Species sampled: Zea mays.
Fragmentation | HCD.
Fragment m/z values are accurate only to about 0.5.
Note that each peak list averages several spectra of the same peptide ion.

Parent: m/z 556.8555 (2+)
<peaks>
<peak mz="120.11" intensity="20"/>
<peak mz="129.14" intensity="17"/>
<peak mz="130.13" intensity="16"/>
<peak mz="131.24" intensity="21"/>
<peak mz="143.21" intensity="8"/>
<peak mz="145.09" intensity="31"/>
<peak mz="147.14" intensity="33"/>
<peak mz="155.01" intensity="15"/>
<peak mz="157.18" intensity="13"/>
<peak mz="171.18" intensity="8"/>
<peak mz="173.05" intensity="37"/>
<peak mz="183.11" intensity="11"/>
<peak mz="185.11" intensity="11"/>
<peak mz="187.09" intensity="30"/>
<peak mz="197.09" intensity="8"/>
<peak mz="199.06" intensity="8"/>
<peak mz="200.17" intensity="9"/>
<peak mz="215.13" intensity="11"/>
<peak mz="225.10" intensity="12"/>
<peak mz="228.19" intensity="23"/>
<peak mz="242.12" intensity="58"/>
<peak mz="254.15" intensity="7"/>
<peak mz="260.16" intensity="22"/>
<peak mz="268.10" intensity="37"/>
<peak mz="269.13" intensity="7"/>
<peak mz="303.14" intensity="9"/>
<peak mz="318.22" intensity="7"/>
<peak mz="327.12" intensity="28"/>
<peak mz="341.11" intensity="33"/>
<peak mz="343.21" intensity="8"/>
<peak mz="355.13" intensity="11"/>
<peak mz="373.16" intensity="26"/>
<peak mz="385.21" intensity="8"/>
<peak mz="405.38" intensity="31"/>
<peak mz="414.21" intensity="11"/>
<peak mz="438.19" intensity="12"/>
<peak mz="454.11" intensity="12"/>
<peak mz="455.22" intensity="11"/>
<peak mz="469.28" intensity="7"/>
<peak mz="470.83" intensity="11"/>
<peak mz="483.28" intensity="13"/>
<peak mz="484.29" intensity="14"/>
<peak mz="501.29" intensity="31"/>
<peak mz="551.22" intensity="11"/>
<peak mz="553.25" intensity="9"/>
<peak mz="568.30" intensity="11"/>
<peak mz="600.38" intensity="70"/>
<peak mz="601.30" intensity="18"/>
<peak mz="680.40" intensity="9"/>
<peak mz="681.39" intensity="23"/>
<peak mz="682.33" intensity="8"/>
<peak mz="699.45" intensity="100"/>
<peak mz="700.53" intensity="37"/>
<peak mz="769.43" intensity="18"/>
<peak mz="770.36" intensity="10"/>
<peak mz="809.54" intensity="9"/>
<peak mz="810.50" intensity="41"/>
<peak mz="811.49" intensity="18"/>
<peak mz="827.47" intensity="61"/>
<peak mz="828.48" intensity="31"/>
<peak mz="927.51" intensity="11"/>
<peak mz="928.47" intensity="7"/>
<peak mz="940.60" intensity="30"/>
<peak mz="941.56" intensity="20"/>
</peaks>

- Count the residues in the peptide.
  Residue count: 10.

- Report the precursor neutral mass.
  Computed: 1111.696 Da. Method: (m/z − 1.00728) × 2.

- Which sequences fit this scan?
  * ATLQVVQLLK [firm]

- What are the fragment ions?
  - 147.14: y1+
- 260.16: y2+
- 373.16: y3+
- 501.29: y4+
- 600.38: y5+
- 699.45: y6+
- 827.47: y7+
- 940.60: y8+
- 470.83: y8++
- 173.05: b2+
- 414.21: b4+
- 129.14: y1-H2O+
- 242.12: y2-H2O+
- 483.28: y4-H2O+
- 484.29: y4-NH3+
- 810.50: y7-NH3+
- 155.01: b2-H2O+
- 268.10: b3-H2O+
- 145.09: a2+
- 601.30: y5+ isotope
- 700.53: y6+ isotope
- 811.49: y7-NH3+ isotope
- 828.48: y7+ isotope
- 941.56: y8+ isotope

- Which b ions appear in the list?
  b2 and b4.

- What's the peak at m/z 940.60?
  What appears at m/z 940.60 is y8+, namely the last 8 residues (LQVVQLLK), charge 1+.

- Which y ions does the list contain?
  y1, y2, y3, y4, y5, y6, y7 and y8.